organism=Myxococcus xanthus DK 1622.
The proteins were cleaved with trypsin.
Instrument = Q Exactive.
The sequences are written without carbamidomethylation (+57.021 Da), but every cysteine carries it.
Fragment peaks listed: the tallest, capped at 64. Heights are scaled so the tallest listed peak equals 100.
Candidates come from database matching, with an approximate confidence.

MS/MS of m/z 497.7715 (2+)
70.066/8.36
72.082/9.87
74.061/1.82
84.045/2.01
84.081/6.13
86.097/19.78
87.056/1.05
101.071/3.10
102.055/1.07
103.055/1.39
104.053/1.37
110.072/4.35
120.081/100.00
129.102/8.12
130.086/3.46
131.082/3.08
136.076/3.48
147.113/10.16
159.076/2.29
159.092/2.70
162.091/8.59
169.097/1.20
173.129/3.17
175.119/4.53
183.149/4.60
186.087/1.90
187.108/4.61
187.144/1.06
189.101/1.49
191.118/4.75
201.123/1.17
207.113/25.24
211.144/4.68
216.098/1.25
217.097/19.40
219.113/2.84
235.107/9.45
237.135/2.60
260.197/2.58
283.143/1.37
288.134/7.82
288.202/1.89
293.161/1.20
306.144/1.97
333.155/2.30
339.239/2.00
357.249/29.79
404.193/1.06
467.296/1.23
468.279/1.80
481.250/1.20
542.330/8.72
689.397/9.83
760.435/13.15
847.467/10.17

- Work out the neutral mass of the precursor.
  Neutral mass = 2 × (m/z − 1.00728) = 993.528 Da.

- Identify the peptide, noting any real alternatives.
    FSAFGQPLK (prob. 99%)

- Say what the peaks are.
  - 147.113: y_1
- 260.197: y_2
- 357.249: y_3
- 542.330: y_5
- 689.397: y_6
- 760.435: y_7
- 847.467: y_8
- 235.107: b_2
- 306.144: b_3
- 129.102: y_1-H2O
- 130.086: y_1-NH3
- 339.239: y_3-H2O
- 467.296: y_4-H2O
- 468.279: y_4-NH3
- 217.097: b_2-H2O
- 288.134: b_3-H2O
- 207.113: a_2
- 131.082: int SA-CO
- 159.076: int SA
- 183.149: int PL-CO
- 186.087: int GQ
- 191.118: int AF-CO
- 211.144: int PL
- 219.113: int AF
- 333.155: int FGQ
- 404.193: int AFGQ
- 70.066: imm. P
- 84.045: imm. Q-NH3
- 84.081: imm. K-NH3
- 86.097: imm. L/I
- 101.071: imm. Q
- 120.081: imm. F

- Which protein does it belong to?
  enoyl-[acyl-carrier-protein] reductase (MXAN_0845, Q1DE16), residues 6 to 14.

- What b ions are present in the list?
  b2 and b3.

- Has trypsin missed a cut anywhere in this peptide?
  No site was missed.

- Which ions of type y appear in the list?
  y1, y2, y3, y5, y6, y7 and y8.